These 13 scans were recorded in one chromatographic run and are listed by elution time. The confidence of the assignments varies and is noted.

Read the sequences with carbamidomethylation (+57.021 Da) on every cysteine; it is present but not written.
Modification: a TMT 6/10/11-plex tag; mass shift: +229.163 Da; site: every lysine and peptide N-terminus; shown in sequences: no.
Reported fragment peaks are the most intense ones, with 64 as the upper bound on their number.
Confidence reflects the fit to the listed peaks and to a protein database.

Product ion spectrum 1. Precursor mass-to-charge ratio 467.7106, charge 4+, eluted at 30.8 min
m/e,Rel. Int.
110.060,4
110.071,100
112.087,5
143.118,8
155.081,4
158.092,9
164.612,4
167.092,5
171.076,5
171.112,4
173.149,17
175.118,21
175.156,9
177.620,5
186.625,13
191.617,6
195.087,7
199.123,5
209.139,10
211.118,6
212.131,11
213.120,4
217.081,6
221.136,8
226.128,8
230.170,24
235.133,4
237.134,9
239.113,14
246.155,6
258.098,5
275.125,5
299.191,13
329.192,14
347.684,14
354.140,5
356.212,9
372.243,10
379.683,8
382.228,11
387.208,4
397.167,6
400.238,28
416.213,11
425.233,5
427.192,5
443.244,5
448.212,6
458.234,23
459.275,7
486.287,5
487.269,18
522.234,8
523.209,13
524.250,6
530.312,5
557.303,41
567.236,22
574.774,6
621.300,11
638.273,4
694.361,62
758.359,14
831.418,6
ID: S(+79.97)TSATDTHHVEM(+15.99)AR [95%]
Calculated mass: 1866.8134 Da
Backbone bonds with an ion: 7 of 13
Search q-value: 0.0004
Precursor neutral mass: 1866.813 Da
Identified fragments: 110.071 -> immonium H, 694.361 -> y6-CH4SO, 557.303 -> y5-CH4SO, 400.238 -> b2-H3PO4, 230.170 -> whole tag, 458.234 -> y4-CH4SO, 567.236 -> b3-H2O, 175.118 -> y1, 487.269 -> b3-H3PO4, 329.192 -> y3-CH4SO, 758.359 -> y6, 347.684 -> y6-CH4SO++, 621.300 -> y5, 416.213 -> y7-CH4SO++, 158.092 -> y1-NH3, 379.683 -> y6++, 522.234 -> y4, 448.212 -> y7++, 246.155 -> y2, 397.167 -> b1, 831.418 -> y7-CH4SO, 112.087 -> immonium R-NH3, 354.140 -> int. DTH, 638.273 -> b4-H2O

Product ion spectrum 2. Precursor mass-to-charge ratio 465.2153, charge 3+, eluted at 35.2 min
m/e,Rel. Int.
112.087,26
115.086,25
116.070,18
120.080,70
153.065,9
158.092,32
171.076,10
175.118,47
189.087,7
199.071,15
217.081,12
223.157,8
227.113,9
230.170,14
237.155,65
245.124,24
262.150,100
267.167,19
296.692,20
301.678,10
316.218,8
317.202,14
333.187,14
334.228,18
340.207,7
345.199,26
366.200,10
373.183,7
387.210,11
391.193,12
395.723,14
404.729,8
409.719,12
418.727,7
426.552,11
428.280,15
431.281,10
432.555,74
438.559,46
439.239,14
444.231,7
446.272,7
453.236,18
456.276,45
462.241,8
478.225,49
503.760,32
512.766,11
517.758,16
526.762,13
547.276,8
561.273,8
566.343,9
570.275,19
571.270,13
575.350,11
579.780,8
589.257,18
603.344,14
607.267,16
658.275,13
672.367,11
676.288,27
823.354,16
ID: SRFS(+79.97)ESESR [99%]
Calculated mass: 1392.6238 Da
Backbone bonds with an ion: 7 of 8
Precursor neutral mass: 1392.624 Da
Identified fragments: 262.150 -> y2, 432.555 -> p-H3PO4+++, 120.080 -> immonium F, 237.155 -> b2++, 478.225 -> y4, 175.118 -> y1, 456.276 -> b2-NH3, 158.092 -> y1-NH3, 676.288 -> y6-H3PO4, 112.087 -> immonium R-NH3, 345.199 -> b4-H3PO4++, 245.124 -> y2-NH3, 589.257 -> y5-H2O, 453.236 -> b6-H3PO4++, 607.267 -> y5, 823.354 -> y7-H3PO4, 517.758 -> b7-H3PO4++, 199.071 -> int. ES-H2O, 230.170 -> whole tag, 603.344 -> b3-NH3, 317.202 -> b1, 391.193 -> y3, 409.719 -> b5-H3PO4++, 217.081 -> int. ES, 561.273 -> b8-H3PO4++, 373.183 -> y3-H2O, 189.087 -> int. ES-CO

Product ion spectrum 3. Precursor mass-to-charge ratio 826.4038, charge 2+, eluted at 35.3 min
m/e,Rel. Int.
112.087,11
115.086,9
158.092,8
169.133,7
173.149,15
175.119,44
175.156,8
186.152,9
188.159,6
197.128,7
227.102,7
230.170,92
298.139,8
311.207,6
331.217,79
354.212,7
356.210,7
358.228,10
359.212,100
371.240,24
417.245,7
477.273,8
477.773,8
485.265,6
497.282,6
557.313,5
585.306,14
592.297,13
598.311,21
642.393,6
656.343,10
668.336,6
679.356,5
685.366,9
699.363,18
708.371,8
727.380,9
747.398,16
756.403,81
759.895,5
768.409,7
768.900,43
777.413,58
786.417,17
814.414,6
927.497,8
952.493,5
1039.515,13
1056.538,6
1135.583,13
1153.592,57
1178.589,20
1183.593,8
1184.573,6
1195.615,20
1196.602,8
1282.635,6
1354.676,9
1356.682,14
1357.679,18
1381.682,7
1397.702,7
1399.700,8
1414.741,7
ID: EPEAASSRGS(+79.97)PVR [95%]
Calculated mass: 1650.7930 Da
Backbone bonds with an ion: 7 of 12
Precursor neutral mass: 1650.793 Da
Identified fragments: 359.212 -> b1, 230.170 -> whole tag, 331.217 -> a1, 777.413 -> p-H3PO4++, 175.119 -> y1, 371.240 -> y3, 598.311 -> y12-H3PO4++, 1195.615 -> y12-H3PO4, 786.417 -> a6, 585.306 -> b3, 592.297 -> b10-H3PO4++, 112.087 -> immonium R-NH3, 656.343 -> b4, 727.380 -> b5, 1183.593 -> b10-H3PO4, 158.092 -> y1-NH3, 298.139 -> int. PEA, 354.212 -> y3-NH3, 227.102 -> int. PE, 169.133 -> int. PV-CO, 197.128 -> int. PV, 485.265 -> y10-H3PO4++, 497.282 -> y5-H3PO4, 814.414 -> b6, 557.313 -> a3

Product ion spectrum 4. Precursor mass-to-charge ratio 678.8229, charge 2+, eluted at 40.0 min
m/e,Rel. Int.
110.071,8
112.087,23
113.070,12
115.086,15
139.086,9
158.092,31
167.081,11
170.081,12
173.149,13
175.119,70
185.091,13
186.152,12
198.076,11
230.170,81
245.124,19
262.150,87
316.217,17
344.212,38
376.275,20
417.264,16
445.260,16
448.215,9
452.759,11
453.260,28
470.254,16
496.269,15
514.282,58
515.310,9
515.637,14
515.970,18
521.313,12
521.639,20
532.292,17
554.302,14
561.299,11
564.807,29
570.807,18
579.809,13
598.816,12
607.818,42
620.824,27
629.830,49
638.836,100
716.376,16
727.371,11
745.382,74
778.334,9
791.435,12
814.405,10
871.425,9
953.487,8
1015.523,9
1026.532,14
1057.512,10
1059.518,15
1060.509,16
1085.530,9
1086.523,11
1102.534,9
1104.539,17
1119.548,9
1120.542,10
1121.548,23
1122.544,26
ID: NTS(+79.97)PSLGESR [98%]
Calculated mass: 1355.6285 Da
Backbone bonds with an ion: 7 of 9
Precursor neutral mass: 1355.631 Da
Identified fragments: 262.150 -> y2, 230.170 -> whole tag, 745.382 -> y7, 175.119 -> y1, 514.282 -> b3-H3PO4, 629.830 -> p-H3PO4++, 344.212 -> b1, 158.092 -> y1-NH3, 112.087 -> immonium R-NH3, 245.124 -> y2-NH3, 316.217 -> a1, 417.264 -> a2, 445.260 -> b2, 727.371 -> y7-H2O, 561.299 -> y5, 814.405 -> y8-H3PO4, 778.334 -> b5-H2O, 448.215 -> y4

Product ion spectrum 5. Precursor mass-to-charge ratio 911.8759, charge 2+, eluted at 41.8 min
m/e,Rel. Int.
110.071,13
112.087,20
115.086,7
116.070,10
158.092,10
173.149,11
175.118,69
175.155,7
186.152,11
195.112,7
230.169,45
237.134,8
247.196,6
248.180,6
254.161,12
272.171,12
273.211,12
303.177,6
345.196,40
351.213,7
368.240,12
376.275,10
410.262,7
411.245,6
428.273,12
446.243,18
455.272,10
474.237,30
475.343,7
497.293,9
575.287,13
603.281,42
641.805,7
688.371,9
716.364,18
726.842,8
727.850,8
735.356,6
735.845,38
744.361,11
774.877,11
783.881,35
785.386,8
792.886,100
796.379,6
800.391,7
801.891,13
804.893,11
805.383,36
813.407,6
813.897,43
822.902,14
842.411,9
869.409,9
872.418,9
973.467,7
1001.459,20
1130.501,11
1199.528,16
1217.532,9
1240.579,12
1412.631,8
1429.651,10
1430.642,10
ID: DEELS(+79.97)SEES(+79.97)PRR [80%] / DEELSS(+79.97)EES(+79.97)PRR [15%]
Precursor neutral mass: 1821.737 Da
Identified fragments for the first candidate: 175.118 -> y1, 230.169 -> whole tag, 603.281 -> b3, 345.196 -> b1, 474.237 -> b2, 112.087 -> immonium R-NH3, 1001.459 -> b7-H3PO4, 446.243 -> a2, 716.364 -> b4, 575.287 -> a3, 428.273 -> y3, 1130.501 -> b8-H3PO4, 158.092 -> y1-NH3, 872.418 -> b6-H3PO4, 688.371 -> a4, 842.411 -> y7-H3PO4, 497.293 -> y4-H3PO4, 785.386 -> b5-H3PO4, 410.262 -> y3-H2O, 411.245 -> y3-NH3

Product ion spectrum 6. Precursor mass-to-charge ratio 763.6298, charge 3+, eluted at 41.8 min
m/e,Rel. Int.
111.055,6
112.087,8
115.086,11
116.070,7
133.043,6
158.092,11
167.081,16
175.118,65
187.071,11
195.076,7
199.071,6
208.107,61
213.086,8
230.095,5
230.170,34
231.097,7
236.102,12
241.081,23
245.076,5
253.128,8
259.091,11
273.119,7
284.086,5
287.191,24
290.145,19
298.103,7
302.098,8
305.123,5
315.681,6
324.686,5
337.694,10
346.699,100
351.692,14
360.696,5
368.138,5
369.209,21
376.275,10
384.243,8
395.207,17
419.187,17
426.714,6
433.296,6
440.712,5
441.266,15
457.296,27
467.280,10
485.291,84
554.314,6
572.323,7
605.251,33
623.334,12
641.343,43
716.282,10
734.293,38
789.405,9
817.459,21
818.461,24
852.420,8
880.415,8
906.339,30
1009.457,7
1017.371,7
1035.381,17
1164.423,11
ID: GPTSS(+79.97)PCEEEGDEGEEDR [98%]
Calculated mass: 2287.8627 Da
Backbone bonds with an ion: 12 of 17
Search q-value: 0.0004
Precursor neutral mass: 2287.868 Da
Identified fragments: 485.291 -> b3, 175.118 -> y1, 641.343 -> b5-H3PO4, 734.293 -> y6, 230.170 -> whole tag, 605.251 -> y5, 906.339 -> y8, 457.296 -> a3, 287.191 -> b1, 241.081 -> int. EE-H2O, 290.145 -> y2, 1035.381 -> y9, 419.187 -> y3, 187.071 -> int. EG, 158.092 -> y1-NH3, 1164.423 -> y10, 259.091 -> int. EE, 467.280 -> b3-H2O, 716.282 -> y6-H2O, 112.087 -> immonium R-NH3, 384.243 -> b2, 302.098 -> int. EGD, 273.119 -> y2-NH3, 231.097 -> int. EE-CO, 1017.371 -> y9-H2O, 572.323 -> b4, 133.043 -> immonium C(cam), 554.314 -> b4-H2O, 245.076 -> int. DE, 284.086 -> int. EGD-H2O

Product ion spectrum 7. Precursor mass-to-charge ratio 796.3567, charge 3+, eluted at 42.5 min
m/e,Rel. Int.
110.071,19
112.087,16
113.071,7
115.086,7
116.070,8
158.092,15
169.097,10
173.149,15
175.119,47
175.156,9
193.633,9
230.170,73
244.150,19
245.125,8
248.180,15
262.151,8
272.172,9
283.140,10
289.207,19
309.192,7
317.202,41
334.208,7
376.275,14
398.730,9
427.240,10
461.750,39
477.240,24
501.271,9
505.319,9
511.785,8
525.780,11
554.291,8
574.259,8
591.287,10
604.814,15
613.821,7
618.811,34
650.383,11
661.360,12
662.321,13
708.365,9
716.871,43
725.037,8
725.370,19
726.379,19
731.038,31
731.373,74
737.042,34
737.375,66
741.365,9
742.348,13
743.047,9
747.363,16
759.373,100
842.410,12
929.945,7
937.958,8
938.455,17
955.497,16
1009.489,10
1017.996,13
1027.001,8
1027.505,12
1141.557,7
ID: SPPREGS(+79.97)QGELT(+79.97)PANSQSR [99%]
Calculated mass: 2386.0518 Da
Backbone bonds with an ion: 10 of 18
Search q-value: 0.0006
Precursor neutral mass: 2386.048 Da
Identified fragments: 759.373 -> y7, 230.170 -> whole tag, 175.119 -> y1, 317.202 -> b1, 461.750 -> b7-H3PO4++, 618.811 -> b10-H3PO4++, 477.240 -> y4, 289.207 -> a1, 955.497 -> y9-H3PO4, 112.087 -> immonium R-NH3, 158.092 -> y1-NH3, 742.348 -> y7-NH3, 662.321 -> y6, 842.410 -> y8-H3PO4, 650.383 -> b4-NH3, 525.780 -> b8-H3PO4++, 283.140 -> int. PAN, 591.287 -> y5, 427.240 -> b6++, 169.097 -> int. PA, 741.365 -> y7-H2O, 398.730 -> b5++, 262.151 -> y2, 554.291 -> b9-H3PO4++, 245.125 -> y2-NH3, 574.259 -> y5-NH3, 334.208 -> b4++, 1141.557 -> y11-H3PO4

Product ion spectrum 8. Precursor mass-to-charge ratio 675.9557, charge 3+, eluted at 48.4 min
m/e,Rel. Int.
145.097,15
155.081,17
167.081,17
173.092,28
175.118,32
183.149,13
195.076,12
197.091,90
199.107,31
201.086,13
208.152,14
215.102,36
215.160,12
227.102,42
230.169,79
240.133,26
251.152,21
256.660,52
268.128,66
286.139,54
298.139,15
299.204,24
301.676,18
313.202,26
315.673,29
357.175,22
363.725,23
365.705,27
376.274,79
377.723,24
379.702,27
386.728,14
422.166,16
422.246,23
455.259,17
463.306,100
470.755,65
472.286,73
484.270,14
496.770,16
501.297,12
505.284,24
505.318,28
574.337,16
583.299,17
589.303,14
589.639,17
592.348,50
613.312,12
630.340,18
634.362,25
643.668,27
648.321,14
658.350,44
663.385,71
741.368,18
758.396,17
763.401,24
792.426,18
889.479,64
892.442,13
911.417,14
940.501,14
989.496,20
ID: RGS(+79.97)LEM(+15.99)SS(+79.97)DGEPLSR [50%] / RGS(+79.97)LEM(+15.99)S(+79.97)SDGEPLSR [35%]
Precursor neutral mass: 2024.845 Da
Identified fragments for the first candidate: 230.169 -> whole tag, 472.286 -> y4, 256.660 -> b3-H3PO4++, 658.350 -> y6, 175.118 -> y1, 313.202 -> b4-H3PO4++, 377.723 -> b5-H3PO4++, 455.259 -> y4-NH3

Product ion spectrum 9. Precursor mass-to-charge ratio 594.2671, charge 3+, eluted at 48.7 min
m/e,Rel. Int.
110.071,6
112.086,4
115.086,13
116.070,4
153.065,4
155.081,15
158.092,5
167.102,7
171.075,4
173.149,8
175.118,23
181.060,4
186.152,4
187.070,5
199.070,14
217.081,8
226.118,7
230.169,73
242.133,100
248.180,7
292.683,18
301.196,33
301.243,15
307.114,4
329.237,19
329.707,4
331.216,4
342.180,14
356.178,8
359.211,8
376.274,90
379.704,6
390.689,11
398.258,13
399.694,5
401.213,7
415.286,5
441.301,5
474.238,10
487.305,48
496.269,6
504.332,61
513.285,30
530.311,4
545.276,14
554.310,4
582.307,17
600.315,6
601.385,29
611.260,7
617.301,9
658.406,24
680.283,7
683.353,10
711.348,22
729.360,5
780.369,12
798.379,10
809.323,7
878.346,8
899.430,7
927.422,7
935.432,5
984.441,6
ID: VS(+79.97)DSES(+79.97)EGPQK [95%]
Calculated mass: 1779.7735 Da
Backbone bonds with an ion: 6 of 10
Precursor neutral mass: 1779.779 Da
Identified fragments: 376.274 -> y1, 230.169 -> whole tag, 504.332 -> y2, 487.305 -> y2-NH3, 301.196 -> y3++, 513.285 -> b3-H3PO4, 601.385 -> y3, 658.406 -> y4, 329.237 -> b1, 292.683 -> y3-NH3++, 155.081 -> int. GP, 301.243 -> a1, 199.070 -> int. SE-H2O, 398.258 -> b2-H3PO4, 217.081 -> int. SE, 226.118 -> int. PQ, 680.283 -> b4-H2O, 809.323 -> b5-H2O, 611.260 -> b3, 600.315 -> b4-H3PO4, 187.070 -> int. EG, 729.360 -> b5-H3PO4, 329.707 -> y4++

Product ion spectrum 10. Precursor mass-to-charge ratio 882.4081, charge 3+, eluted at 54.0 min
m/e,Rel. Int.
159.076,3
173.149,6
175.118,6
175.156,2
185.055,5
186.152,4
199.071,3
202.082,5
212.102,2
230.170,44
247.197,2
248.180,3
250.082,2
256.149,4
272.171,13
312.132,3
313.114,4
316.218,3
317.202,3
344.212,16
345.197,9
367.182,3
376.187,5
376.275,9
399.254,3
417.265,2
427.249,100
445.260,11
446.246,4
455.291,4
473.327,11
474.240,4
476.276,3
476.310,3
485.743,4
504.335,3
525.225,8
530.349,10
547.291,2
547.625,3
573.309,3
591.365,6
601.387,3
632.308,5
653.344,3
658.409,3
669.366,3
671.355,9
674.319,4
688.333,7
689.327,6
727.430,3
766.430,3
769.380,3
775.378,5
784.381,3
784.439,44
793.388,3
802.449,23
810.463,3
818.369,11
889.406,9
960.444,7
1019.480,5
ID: SEGEGEAASADDGSLNTS(+79.97)GAGPK [50%] / SEGEGEAASADDGSLNT(+79.97)SGAGPK [20%] / SEGEGEAASADDGS(+79.97)LNTSGAGPK [15%] / SEGEGEAAS(+79.97)ADDGSLNTSGAGPK [10%]
Precursor neutral mass: 2644.202 Da
Identified fragments for the first candidate: 230.170 -> whole tag, 818.369 -> b6, 473.327 -> y2, 530.349 -> y3, 376.275 -> y1, 889.406 -> b7, 960.444 -> b8, 689.327 -> b5, 632.308 -> b4, 446.246 -> b2, 658.409 -> y5, 601.387 -> y4, 727.430 -> y6-H3PO4, 317.202 -> b1

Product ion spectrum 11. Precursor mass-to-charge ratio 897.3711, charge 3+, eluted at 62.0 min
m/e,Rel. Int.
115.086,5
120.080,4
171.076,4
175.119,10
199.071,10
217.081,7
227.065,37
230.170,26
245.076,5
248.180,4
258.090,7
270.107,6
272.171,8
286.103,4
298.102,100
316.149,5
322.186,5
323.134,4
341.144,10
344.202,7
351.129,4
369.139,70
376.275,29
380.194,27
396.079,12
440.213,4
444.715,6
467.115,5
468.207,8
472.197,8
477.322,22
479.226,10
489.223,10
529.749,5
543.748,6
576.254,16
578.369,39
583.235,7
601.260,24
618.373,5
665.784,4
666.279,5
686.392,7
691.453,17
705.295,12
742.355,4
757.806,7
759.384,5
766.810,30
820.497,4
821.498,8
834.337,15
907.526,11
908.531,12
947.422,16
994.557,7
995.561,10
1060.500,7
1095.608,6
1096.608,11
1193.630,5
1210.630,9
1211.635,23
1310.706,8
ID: EREDES(+79.97)EDESDILEESPCGR [99%]
Calculated mass: 2689.0901 Da
Backbone bonds with an ion: 9 of 19
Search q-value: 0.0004
Precursor neutral mass: 2689.091 Da
Identified fragments: 766.810 -> b11-H3PO4++, 380.194 -> b4++, 230.170 -> whole tag, 601.260 -> b8-H3PO4++, 576.254 -> y5, 947.422 -> y8, 834.337 -> y7, 705.295 -> y6, 175.119 -> y1, 479.226 -> b6-H3PO4++, 489.223 -> y4, 472.197 -> y4-NH3, 1060.500 -> y9, 543.748 -> b7-H3PO4++, 444.715 -> b5++, 759.384 -> b4, 316.149 -> int. SDI, 665.784 -> b9-H3PO4++, 742.355 -> b4-NH3

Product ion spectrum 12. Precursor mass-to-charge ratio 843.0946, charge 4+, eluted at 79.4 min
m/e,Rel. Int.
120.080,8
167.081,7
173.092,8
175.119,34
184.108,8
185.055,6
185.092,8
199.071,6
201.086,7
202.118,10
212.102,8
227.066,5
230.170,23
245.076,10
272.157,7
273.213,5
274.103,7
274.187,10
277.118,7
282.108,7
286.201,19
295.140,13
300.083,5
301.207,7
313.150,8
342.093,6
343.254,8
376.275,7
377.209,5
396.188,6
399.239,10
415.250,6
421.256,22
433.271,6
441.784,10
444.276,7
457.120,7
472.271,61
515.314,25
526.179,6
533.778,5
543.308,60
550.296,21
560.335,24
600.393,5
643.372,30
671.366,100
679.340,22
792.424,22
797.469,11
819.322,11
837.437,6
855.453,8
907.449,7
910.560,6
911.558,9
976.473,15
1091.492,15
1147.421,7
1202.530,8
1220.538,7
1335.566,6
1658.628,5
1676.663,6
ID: AGGGAQPSQT(+79.97)ATGDPSDEDEDS(+79.97)DLEEFVR [70%] / AGGGAQPSQTATGDPS(+79.97)DEDEDS(+79.97)DLEEFVR [10%] / AGGGAQPS(+79.97)QTATGDPSDEDEDS(+79.97)DLEEFVR [10%] / AGGGAQPSQTAT(+79.97)GDPSDEDEDS(+79.97)DLEEFVR [5%]
Precursor neutral mass: 3368.349 Da
Identified fragments for the first candidate: 671.366 -> b6, 472.271 -> b4, 543.308 -> b5, 175.119 -> y1, 643.372 -> a6, 515.314 -> a5, 230.170 -> whole tag, 679.340 -> y5, 792.424 -> y6, 421.256 -> y3, 550.296 -> y4, 1091.492 -> y9-H3PO4, 976.473 -> y8-H3PO4, 295.140 -> int. QPS-H2O, 274.187 -> y2, 245.076 -> int. DE, 185.092 -> int. PS, 173.092 -> int. AT, 120.080 -> immonium F, 855.453 -> b8, 313.150 -> int. QPS, 277.118 -> int. EF, 1220.538 -> y10-H3PO4, 444.276 -> a4, 301.207 -> b1, 167.081 -> int. PS-H2O, 274.103 -> int. TGD, 907.449 -> y7, 1335.566 -> y11-H3PO4, 415.250 -> b3, 837.437 -> b8-H2O, 227.066 -> int. DE-H2O, 273.213 -> a1

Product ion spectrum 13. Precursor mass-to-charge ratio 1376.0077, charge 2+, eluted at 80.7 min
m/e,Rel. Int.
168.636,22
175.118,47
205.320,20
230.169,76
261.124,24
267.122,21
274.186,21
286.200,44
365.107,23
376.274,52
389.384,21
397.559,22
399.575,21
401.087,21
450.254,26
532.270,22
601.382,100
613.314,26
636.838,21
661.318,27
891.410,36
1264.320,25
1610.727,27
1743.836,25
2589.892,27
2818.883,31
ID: GYYYDLDDS(+79.97)YDES(+79.97)DEEEVR [50%] / GYYYDLDDS(+79.97)Y(+79.97)DESDEEEVR [25%] / GYYYDLDDSY(+79.97)DES(+79.97)DEEEVR [10%]
Precursor neutral mass: 2750.001 Da
Identified fragments for the first candidate: 230.169 -> whole tag, 175.118 -> y1, 891.410 -> b5, 661.318 -> y5, 450.254 -> b2, 613.314 -> b3, 532.270 -> y4, 274.186 -> y2

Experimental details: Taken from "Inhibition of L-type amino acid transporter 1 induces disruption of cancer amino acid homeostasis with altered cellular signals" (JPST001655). The sample derives from Homo sapiens. Sample conditions: material: biliary tract cancer cells; strain: KKU-100; time: 15 min; extract: Fe(III)-IMAC phosphopeptide enrichment. The protein sample was treated with trypsin for digestion. Acquired on Q Exactive.